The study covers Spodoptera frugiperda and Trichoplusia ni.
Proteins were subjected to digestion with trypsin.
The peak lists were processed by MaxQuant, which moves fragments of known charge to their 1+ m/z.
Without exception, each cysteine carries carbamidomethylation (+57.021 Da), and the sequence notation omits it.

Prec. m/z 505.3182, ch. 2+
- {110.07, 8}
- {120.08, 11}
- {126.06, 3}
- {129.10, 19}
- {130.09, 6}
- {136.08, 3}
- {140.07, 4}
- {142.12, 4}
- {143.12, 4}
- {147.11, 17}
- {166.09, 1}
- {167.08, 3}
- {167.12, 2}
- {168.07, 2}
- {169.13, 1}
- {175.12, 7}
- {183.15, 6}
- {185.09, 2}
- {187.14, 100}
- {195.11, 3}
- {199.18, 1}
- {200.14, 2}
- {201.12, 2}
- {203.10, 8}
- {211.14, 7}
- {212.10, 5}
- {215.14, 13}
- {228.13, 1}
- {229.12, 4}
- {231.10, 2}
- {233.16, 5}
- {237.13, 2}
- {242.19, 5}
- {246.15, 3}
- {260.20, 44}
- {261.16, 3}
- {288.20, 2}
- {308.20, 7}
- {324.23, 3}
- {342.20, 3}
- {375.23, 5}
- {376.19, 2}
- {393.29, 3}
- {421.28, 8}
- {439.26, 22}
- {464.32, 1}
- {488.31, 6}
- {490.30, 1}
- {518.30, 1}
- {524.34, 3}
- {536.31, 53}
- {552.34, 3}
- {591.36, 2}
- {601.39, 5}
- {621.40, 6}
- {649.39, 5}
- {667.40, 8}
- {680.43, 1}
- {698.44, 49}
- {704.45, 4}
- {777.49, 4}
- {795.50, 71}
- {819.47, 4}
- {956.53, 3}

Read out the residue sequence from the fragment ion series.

The precursor sits at m/z 505.3182 with charge 2+, so the neutral mass is 1008.622 Da.

y series from the C-terminal end, starting value H2O + H+ (19.018):
y1 147.11: +128.09 = K
y2 260.20: +113.09 = L/I
y3 375.23: +115.03 = D
y4 488.31: +113.08 = L/I
y5 601.39: +113.08 = L/I
y6 698.44: +97.05 = P
y7 795.50: +97.06 = P
Subtracting the last y ion from MH+: 214.13 = a gap that could be L/I + T

These singly charged ions give only part of the sequence: (214.13 Da)PPLLDLK. Leu and Ile weigh the same, so both are written L.

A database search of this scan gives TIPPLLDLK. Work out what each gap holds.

- TI: calculated 214.132, observed 214.13
The peptide's calculated mass is 1008.622 Da.

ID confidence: near certain
Peak identities:
y1-H2O 129.10
y1-NH3 130.09
y1 147.11
int(PP-CO) 167.12
int(IP-CO) 183.15
a2 187.14
int(PP) 195.11
int(LD-CO) 201.12
int(IP) 211.14
b2 215.14
int(LD) 229.12
y2-H2O 242.19
y2 260.20
int(IPP) 308.20
int(PLL) 324.23
int(LLD) 342.20
y3 375.23
int(IPPL) 421.28
int(PLLD) 439.26
y4 488.31
int(PPLLD) 536.31
int(PLLDL) 552.34
y5 601.39
int(PPLLDL) 649.39
y6-H2O 680.43
y6 698.44
y7-H2O 777.49
y7 795.50